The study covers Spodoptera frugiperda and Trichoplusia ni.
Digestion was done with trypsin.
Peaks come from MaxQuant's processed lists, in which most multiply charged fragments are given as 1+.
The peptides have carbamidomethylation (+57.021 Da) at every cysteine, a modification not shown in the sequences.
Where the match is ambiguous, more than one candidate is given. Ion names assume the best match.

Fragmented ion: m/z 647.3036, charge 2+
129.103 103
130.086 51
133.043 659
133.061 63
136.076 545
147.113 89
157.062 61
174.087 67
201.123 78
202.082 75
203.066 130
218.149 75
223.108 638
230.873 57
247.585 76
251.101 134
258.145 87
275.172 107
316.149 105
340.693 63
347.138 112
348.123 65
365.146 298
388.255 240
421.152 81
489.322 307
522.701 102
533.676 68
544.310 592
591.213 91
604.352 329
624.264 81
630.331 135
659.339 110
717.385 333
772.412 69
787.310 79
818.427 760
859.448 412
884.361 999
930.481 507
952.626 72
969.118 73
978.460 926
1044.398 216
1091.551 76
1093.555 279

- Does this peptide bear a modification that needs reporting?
  No, nothing to report.

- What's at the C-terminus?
  K, lysine.

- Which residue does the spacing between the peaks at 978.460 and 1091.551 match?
  The gap equals 113.091 and corresponds to leucine or isoleucine (L/I), which has a residue mass of 113.084.

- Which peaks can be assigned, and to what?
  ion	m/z
y1-H2O	129.103
y1-NH3	130.086
imm C(cam)	133.043
y1	147.113
b2	203.066
y2-NH3	258.145
y2	275.172
b3	316.149
y3	388.255
y6	717.385
y7	818.427
y8	978.460
y9	1091.551

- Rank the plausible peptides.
  SDICTDDVIQK
Estimated probability: 99%

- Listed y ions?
  y1, y2, y3, y6, y7, y8 and y9.

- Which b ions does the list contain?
  b2 and b3.

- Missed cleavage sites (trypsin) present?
  None were missed.

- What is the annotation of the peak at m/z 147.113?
  It is y1 at m/z 147.113: the last residue (K), charge 1+.